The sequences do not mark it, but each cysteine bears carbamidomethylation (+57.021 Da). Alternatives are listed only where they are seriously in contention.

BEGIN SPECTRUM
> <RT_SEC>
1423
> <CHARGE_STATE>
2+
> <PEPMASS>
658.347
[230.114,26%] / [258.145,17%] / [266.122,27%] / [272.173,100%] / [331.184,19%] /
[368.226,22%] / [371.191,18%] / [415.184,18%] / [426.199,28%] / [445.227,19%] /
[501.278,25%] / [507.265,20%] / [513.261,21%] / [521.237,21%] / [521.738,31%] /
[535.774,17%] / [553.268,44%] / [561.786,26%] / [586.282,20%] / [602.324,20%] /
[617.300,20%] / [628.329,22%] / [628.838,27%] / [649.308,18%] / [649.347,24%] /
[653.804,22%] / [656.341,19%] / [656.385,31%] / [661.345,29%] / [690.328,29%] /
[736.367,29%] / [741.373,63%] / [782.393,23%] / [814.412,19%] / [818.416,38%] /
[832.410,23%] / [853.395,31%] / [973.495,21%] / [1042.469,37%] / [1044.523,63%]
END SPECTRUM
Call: TQIEELSKDPR
Chance of being right: 90%
Alternatives: -
Explained intensity: 24%
Cleavages seen: 4 of 10
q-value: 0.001
Neutral mass: 1314.679 Da
Assigned peaks:
230.114  b2
272.173  y2
371.191  QIE internal
602.324  y5
649.347  parent-H2O++
973.495  y8
1044.523  b9

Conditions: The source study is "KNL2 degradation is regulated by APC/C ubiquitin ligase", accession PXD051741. The material is from Arabidopsis thaliana. Experimental condition: extract: IgG bead affinity purification, in-gel tryptic digest. Digestion was done with trypsin. Spectrometer: maXis.